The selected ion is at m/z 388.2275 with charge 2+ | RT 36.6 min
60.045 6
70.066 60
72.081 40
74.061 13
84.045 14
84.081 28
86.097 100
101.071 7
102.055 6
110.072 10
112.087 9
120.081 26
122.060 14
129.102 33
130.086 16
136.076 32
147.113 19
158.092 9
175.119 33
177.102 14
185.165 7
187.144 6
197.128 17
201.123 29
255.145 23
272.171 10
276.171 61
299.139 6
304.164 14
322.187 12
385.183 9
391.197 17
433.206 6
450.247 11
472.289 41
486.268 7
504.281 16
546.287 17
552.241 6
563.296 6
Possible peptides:
1. GFVSPIR, moderate, 65%
Observed mass: 774.440 Da
Fragment assignments:
175.119 → y1
472.289 → y4
304.164 → b3
391.197 → b4
158.092 → y1-NH3
177.102 → a2
276.171 → a3
60.045 → immonium S
70.066 → immonium P
72.081 → immonium V
86.097 → immonium L/I
112.087 → immonium R-NH3
120.081 → immonium F

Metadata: Source organism: Homo sapiens. Conditions of this sample: strain: HSkMC; material: skeletal muscle cells; genotype: overexpression of Flag-tagged cFeimin; treatment: adenoviral infection; bait Flag-cFeimin; time: 48 h differentiation; extract: anti-Flag (DYKDDDK) agarose pull-down; fraction: gel region 75-150 kDa. Proteolytic enzyme: trypsin. MS2 spectra: HCD, acquired on Orbitrap Fusion.